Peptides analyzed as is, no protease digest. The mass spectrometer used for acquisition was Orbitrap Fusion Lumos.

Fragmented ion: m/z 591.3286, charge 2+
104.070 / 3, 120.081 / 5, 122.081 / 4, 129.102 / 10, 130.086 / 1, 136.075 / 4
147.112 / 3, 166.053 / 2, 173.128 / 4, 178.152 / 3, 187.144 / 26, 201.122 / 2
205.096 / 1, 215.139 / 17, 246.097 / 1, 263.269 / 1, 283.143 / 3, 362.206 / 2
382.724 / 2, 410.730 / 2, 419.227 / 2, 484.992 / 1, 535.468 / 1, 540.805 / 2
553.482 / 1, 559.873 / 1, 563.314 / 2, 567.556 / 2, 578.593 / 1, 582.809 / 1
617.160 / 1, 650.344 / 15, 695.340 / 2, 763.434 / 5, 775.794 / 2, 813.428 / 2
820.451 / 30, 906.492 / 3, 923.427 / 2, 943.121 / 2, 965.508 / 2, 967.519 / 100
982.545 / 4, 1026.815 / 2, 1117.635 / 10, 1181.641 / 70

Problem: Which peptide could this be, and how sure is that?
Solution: TLFGLSSNSKK (0.99)

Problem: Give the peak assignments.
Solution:
m/z 120.081: Imm-F
m/z 129.102: y1-H2O+
m/z 130.086: y1-NH3+
m/z 147.112: y1+
m/z 173.128: internal-LS-CO
m/z 187.144: a2+
m/z 201.122: internal-LS
m/z 205.096: internal-FG
m/z 215.139: b2+
m/z 362.206: b3+
m/z 410.730: y8++
m/z 419.227: b4+
m/z 540.805: y10++
m/z 563.314: y5+
m/z 582.809: parent-NH3++
m/z 650.344: y6+
m/z 763.434: y7+
m/z 820.451: y8+
m/z 967.519: y9+

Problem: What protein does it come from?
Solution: Carnitine O-palmitoyltransferase 1, liver isoform (CPT1A, P50416), residues 763 to 773.

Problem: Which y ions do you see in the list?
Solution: y1, y5, y6, y7, y8, y9 and y10.